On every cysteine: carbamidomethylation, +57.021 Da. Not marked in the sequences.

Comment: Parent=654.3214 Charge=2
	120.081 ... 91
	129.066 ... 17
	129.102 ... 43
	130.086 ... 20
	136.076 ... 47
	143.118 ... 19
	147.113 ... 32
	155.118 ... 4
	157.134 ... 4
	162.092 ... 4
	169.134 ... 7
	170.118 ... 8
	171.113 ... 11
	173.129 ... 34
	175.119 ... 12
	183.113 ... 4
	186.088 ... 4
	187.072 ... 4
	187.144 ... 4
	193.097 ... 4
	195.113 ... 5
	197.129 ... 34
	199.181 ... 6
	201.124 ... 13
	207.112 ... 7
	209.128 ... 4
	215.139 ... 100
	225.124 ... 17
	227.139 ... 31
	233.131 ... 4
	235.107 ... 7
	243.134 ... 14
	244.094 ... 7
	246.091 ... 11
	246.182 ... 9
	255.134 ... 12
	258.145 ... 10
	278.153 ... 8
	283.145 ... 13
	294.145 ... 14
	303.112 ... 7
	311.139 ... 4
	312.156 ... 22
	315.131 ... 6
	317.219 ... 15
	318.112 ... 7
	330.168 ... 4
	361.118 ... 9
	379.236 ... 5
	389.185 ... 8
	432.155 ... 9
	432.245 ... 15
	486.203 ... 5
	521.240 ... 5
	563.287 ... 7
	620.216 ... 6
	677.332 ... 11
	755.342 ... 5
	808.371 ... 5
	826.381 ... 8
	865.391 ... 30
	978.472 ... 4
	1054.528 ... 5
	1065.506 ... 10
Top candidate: EISLGMNMDAVK (confidence 99%)
PTMs: none
Elemental formula: C54H94N14O19S2
Explained intensity: 45%
Bonds covered: 10 of 11
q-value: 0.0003
Protein: DUF4468 domain-containing protein (TDE_0066, Q73RM2)
Stretches of unproven order: E1-I2
Peak labels: 147.113 -> y1; 246.182 -> y2; 317.219 -> y3; 432.245 -> y4; 563.287 -> y5; 677.332 -> y6; 808.371 -> y7; 865.391 -> y8; 978.472 -> y9; 1065.506 -> y10; 243.134 -> b2; 330.168 -> b3; 129.102 -> y1-H2O; 130.086 -> y1-NH3; 225.124 -> b2-H2O; 312.156 -> b3-H2O; 215.139 -> a2; 258.145 -> internal SLG; 303.112 -> internal GMN; 318.112 -> internal MDA; 361.118 -> internal NMD; 389.185 -> internal SLGM; 432.155 -> internal NMDA

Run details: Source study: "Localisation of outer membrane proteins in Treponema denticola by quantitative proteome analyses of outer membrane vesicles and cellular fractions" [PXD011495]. The sample derives from Treponema denticola ATCC 35405. Recorded for this sample: strain: ATCC 35405. Peptides were generated by digestion with trypsin. Measured on Q Exactive (HCD).